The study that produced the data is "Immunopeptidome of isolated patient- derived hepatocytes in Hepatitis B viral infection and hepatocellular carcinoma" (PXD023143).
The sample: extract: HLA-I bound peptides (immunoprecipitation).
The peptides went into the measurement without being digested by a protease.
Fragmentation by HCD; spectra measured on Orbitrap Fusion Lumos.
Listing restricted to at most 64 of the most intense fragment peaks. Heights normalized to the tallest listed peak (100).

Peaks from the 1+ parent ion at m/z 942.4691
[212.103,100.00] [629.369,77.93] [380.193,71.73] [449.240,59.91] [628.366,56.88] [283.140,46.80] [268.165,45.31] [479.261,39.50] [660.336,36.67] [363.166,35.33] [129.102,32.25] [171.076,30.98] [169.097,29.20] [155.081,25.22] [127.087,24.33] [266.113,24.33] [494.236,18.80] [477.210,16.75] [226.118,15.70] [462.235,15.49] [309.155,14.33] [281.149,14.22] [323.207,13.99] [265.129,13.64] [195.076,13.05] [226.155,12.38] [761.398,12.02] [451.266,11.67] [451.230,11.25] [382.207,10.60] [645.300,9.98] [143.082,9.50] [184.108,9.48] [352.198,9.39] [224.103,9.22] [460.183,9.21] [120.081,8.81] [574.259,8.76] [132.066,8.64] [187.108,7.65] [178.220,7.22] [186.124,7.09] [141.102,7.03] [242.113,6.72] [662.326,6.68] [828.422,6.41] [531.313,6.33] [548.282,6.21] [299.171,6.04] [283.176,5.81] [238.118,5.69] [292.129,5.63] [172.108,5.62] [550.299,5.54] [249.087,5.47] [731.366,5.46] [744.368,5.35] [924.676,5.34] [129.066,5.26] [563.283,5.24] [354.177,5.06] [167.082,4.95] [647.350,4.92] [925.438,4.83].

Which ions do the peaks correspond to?
internal PA-CO 141.102
internal PA 169.097
a2 184.108
b2 212.103
internal PAV 268.165
y2 281.149
b3 283.140
internal PNP 309.155
a4 352.198
b4-NH3 363.166
b4 380.193
internal NPAV 382.207
y4 449.240
b5-NH3 477.210
internal PNPAV 479.261
b5 494.236
internal PAPNPA 548.282
y5 563.283
b6-NH3 574.259
b7-NH3 645.300
y6 660.336
b7 662.326
y7 731.366
b8-NH3 744.368
b8 761.398
y8 828.422
p-NH3 925.438

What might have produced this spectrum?
NPAPNPAVY
ID confidence: 99%
Next best: n/a

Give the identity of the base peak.
Ion b2 is the peak at m/z 212.103: the first 2 residues (NP), charge 1+.

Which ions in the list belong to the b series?
b2, b3, b4, b5, b7 and b8.